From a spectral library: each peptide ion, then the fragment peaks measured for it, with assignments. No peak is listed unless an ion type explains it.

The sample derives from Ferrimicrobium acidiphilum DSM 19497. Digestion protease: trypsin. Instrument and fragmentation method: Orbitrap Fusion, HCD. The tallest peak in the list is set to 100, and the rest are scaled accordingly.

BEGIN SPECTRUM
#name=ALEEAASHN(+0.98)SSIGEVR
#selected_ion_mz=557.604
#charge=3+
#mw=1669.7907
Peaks
157.133 = 52 (a2)
175.119 = 5 (y1)
185.128 = 24 (b2)
215.139 = 8 (internal-LE-28)
243.133 = 4 (internal-LE)
259.091 = 5 (internal-EE)
274.187 = 14 (y2)
312.120 = 5 (internal-EEA-18)
314.169 = 3 (b3)
330.130 = 4 (internal-EEA)
443.219 = 3 (b4)
460.251 = 23 (y4)
500.245 = 9 (y9^2)
543.761 = 9 (y10^2)
570.775 = 4 (y11-17^2)
573.338 = 4 (y5)
579.281 = 15 (y11^2)
614.801 = 36 (y12^2)
660.370 = 5 (y6)
670.318 = 18 (y13-18^2)
679.323 = 39 (y13^2)
734.838 = 39 (y14-18^2)
743.844 = 100 (y14^2)
747.403 = 13 (y7)
800.384 = 7 (y15^2)
862.431 = 16 (y8)
999.483 = 12 (y9)
1086.522 = 8 (y10)
1098.479 = 4 (b11)
END SPECTRUM
Confidence in the match: secure, 99%

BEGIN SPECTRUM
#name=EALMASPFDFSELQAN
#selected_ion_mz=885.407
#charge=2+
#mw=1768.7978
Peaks
187.072 = 63 (y2-17)
201.087 = 62 (b2)
204.098 = 100 (y2)
242.149 = 39 (internal-LQ)
314.173 = 57 (b3)
332.157 = 47 (y3)
427.203 = 30 (b4-18)
516.251 = 61 (b5)
603.285 = 59 (b6)
723.301 = 38 (internal-PFDFSE)
923.414 = 38 (y8)
1167.539 = 83 (y10)
1308.579 = 57 (y12-17)
1325.572 = 91 (b12)
END SPECTRUM
Confidence in the match: secure, 99%